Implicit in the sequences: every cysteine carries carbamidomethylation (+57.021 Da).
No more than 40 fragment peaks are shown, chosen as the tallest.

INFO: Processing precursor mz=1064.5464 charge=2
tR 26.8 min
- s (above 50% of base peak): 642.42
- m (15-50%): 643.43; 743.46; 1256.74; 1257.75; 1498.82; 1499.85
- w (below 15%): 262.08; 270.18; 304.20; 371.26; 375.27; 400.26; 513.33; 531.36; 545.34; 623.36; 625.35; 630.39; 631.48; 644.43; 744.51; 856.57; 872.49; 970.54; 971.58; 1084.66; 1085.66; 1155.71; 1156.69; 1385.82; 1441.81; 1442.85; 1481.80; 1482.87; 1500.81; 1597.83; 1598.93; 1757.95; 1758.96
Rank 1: GVITCVGGQTANNLTPGLAER
P(correct): 99%
Mods: only the fixed ones; Molecular formula: C88H150N28O31S; Monoisotopic mass: 2127.0743 Da; Precursor error: +1.9 ppm; Explained intensity: 89%; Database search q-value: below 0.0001; Order not shown by the fragments: G1-I3, G8-Q9, G17-L18, E20-R21
Marked peaks: 642.42 is y6+; 1498.82 is y15+; 643.43 is y6+ 13C; 1499.85 is y15+ 13C; 743.46 is y7+; 1256.74 is y12+; 1257.75 is y12+ 13C; 375.27 is y3+; 1441.81 is y14+; 1084.66 is y10+; 1442.85 is y14+ 13C; 1155.71 is y11+; 1156.69 is y11+ 13C; 970.54 is y9+; 1597.83 is y16+; 1385.82 is b14+; 270.18 is b3+; 545.34 is y5+; 1085.66 is y10+ 13C; 856.57 is y8+; 304.20 is y2+; 971.58 is y9+ 13C; 1757.95 is y17+; 1758.96 is y17+ 13C; 513.33 is b5-H2O+; 630.39 is b6+; 872.49 is b9+; 531.36 is b5+; 371.26 is b4+; 1481.80 is y15-NH3+; 1482.87 is y15-NH3+ 13C; 625.35 is y6-NH3+

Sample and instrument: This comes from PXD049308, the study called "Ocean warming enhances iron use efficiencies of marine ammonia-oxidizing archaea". The sample derives from Nitrosopumilus maritimus SCM1. Mid-exponential cells; proteins extracted by modified bead-beating method, trypsin digested; LC-MS/MS on Dionex nanoLC coupled to Thermo Orbitrap Fusion. Sample conditions: strain: SCM1; material: whole cells; medium: trace metal clean medium with 1 mM ammonia. For digestion, trypsin was used. Analysis was carried out on Orbitrap Fusion. Fragments were measured at unit resolution, so match them within 0.5 m/z.